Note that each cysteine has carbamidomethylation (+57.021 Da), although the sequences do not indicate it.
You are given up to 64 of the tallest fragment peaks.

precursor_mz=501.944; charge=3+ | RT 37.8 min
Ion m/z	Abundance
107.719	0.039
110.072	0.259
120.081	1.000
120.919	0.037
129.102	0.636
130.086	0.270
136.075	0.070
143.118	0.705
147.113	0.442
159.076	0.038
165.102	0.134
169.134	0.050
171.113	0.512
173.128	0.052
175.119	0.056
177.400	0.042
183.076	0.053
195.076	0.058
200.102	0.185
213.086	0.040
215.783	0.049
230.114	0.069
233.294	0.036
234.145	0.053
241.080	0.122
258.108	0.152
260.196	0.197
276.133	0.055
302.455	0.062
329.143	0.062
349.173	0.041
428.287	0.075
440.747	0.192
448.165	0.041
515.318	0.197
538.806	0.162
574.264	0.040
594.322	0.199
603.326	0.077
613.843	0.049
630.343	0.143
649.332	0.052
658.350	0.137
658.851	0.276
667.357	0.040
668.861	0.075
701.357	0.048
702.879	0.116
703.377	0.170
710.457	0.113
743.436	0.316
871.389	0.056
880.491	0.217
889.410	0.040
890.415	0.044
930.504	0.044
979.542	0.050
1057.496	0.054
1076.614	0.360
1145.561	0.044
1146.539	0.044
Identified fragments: Imm-H = 110.072; y1-H2O = 129.102; y1-NH3 = 130.086; a2 = 143.118; y1 = 147.113; b2 = 171.113; int(AQ) = 200.102; int(QE-CO) = 230.114; int(QE) = 258.108; y2 = 260.196; int(AQE) = 329.143; y4 = 428.287; y8^2 = 440.747; y5 = 515.318; y10^2 = 538.806; y11-H2O^2 = 594.322; y11^2 = 603.326; y6 = 630.343; int(PVHLDS) = 649.332; y12-H2O^2 = 658.350; y12-NH3^2 = 658.851; y12^2 = 667.357; y13^2 = 702.879; y13^2 iso1 = 703.377; y7 = 743.436; y8 = 880.491; y9 = 979.542; y10 = 1076.614
Rank 1: VAQEPVHLDSPAIK, high, 99%
Calculated mass: 1502.8093 Da; Backbone bonds with an ion: 12 of 13; Neutral mass: 1502.810 Da; Stretches of unproven order: P11-A12

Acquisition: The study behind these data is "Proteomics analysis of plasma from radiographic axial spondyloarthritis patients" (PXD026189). Source species: Homo sapiens. Conditions of this sample: material: depleted plasma; treatment: adalimumab; clinical group: axial spondyloarthritis, responder. Protein cleavage by trypsin. Data were collected on Q Exactive HF.